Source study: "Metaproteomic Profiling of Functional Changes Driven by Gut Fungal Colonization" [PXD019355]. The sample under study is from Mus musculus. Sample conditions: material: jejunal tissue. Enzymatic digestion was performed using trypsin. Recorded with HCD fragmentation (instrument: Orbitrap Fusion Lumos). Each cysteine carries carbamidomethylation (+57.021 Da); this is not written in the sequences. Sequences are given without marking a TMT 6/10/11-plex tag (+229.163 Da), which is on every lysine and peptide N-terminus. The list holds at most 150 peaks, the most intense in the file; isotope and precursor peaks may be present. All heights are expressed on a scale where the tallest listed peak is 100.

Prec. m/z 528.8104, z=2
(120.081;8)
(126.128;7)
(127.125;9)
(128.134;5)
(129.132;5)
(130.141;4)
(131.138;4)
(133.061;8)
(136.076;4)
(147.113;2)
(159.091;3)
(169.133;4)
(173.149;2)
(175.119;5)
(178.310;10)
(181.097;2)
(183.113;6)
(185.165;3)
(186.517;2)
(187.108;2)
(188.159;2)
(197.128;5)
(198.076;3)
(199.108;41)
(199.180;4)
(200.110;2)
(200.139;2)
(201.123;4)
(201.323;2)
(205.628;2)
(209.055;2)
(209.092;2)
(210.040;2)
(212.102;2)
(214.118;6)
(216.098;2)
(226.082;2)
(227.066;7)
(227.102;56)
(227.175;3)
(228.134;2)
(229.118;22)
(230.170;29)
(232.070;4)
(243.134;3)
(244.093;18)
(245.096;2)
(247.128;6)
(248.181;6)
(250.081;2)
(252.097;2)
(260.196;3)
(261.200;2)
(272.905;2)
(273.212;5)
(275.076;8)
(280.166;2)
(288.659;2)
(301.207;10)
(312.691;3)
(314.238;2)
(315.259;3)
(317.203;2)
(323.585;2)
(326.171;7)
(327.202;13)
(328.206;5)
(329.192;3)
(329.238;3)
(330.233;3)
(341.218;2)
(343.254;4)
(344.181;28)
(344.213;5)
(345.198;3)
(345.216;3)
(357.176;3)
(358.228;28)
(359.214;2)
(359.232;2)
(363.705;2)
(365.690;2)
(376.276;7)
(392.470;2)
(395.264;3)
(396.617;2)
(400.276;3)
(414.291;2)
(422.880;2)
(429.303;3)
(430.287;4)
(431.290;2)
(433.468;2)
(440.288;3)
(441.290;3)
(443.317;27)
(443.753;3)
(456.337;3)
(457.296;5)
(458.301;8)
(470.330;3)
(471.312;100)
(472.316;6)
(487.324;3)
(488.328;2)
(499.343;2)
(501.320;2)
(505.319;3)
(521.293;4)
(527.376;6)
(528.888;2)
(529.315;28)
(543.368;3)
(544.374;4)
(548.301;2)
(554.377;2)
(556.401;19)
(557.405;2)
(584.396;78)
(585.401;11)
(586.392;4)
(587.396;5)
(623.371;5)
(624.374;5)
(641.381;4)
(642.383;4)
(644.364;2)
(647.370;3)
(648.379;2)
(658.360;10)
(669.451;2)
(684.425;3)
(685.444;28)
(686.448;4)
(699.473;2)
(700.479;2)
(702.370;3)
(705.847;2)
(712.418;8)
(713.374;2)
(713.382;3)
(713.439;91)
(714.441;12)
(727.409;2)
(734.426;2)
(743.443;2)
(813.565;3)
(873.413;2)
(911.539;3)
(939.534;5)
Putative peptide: AGLLEPEV (0.99)
Modified residues: only the fixed ones
Explained intensity: 61%
Backbone bonds with an ion: 7 of 7
Protein's organism: Mus musculus
Precursor neutral mass: 1055.606 Da
Cleavage: one end was not made by the enzyme
What each peak is: {"126.128": "reporter", "127.125": "reporter", "128.134": "reporter", "129.132": "reporter", "130.141": "reporter", "131.138": "reporter", "199.108": "internal EP-CO", "199.180": "internal LL-CO", "200.110": "internal EP-CO isotope", "209.092": "internal EP-H2O", "227.102": "internal EP", "227.175": "internal LL", "229.118": "y(2)-H2O", "230.170": "intact tag", "243.134": "internal LE", "247.128": "y(2)", "273.212": "a(1)", "301.207": "b(1)", "326.171": "y(3)-H2O", "330.233": "a(2)", "344.181": "y(3)", "358.228": "b(2)", "359.232": "b(2) isotope", "443.317": "a(3)", "471.312": "b(3)", "472.316": "b(3) isotope", "556.401": "a(4)", "557.405": "a(4) isotope", "584.396": "b(4)", "585.401": "b(4) isotope", "685.444": "a(5)", "686.448": "a(5) isotope", "713.439": "b(5)", "714.441": "b(5) isotope", "911.539": "a(7)", "939.534": "b(7)"}